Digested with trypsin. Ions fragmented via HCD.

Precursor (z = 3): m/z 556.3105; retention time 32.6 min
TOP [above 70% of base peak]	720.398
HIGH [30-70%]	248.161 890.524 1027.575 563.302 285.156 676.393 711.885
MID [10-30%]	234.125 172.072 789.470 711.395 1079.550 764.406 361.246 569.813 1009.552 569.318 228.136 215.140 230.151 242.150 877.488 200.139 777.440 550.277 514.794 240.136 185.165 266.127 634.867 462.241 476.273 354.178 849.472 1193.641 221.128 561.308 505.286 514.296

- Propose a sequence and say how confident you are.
  GGIGNIQHTLISDITK
Conf.: near certain, 99%
Other contenders: none found

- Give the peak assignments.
    720.398 y13++
  248.161 y2
  890.524 y8
  1027.575 y9
  563.302 y5
  285.156 b4
  676.393 y6
  711.885 y13-NH3++
  172.072 internal GN
  789.470 y7
  711.395 y13-H2O++
  361.246 y3
  569.813 y10-NH3++
  569.318 y10-H2O++
  228.136 b3
  215.140 internal TL
  230.151 y2-H2O
  242.150 internal IQ
  200.139 a3
  514.794 y9++ M+1
  266.127 internal QH
  634.867 y11++
  476.273 y4
  505.286 y9-H2O++
  514.296 y9++

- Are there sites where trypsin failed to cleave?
  No missed cleavages.

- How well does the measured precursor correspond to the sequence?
  Theory gives m/z 556.3089; the error is then +2.8 ppm.